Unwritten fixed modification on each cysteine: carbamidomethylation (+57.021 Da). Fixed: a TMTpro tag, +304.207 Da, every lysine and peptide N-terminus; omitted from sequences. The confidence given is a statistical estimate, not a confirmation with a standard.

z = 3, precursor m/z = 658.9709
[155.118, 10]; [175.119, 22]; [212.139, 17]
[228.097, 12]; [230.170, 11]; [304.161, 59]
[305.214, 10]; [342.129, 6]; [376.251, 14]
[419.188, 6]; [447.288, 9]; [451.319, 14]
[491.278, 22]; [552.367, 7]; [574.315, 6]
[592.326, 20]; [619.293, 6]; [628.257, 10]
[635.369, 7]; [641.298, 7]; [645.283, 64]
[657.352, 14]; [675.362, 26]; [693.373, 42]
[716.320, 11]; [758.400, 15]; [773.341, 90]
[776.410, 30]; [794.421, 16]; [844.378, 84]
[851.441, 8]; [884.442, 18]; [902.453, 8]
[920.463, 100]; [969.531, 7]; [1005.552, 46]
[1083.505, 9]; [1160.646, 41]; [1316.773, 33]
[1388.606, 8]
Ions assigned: y1 +R = 175.12 | y2 +E = 304.16 | y3 +D = 419.19 | y5 +PE = 645.28 | y6 +A = 716.32 | y7 +G = 773.34 | y8 +A = 844.38 | b1 +A = 376.25 | b2 +D = 491.28 | b3 +T = 592.33 | b4 +T = 693.37 | b5 +T = 794.42 | b6 +G = 851.44 | y5-NH3 = 628.26 | y11-H3PO4 = 1083.51 | b3-H2O = 574.32 | b4-H2O = 675.36 | b5-H2O = 776.41 | b7-H3PO4 = 920.46 | PED internal = 342.13 | tag ion = 305.21
Possible identities:
1) ADTTTGS[+79.9663]IAGAPEDER - near certain
Elemental formula: C71[13C]7H129N20[15N]2O35P
Calculated monoisotopic mass: 1973.8904 Da
Mass error: +0.2 ppm
Backbone bonds with an ion: 13 of 15

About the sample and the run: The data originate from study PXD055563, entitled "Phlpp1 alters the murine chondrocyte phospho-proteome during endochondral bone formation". The sample was obtained from Mus musculus. Experimental condition: material: chondrocytes; extract: phosphopeptide enriched (Fe-NTA); fraction: 12. For digestion, trypsin was used. The experiment used Orbitrap Fusion Lumos as its mass spectrometer.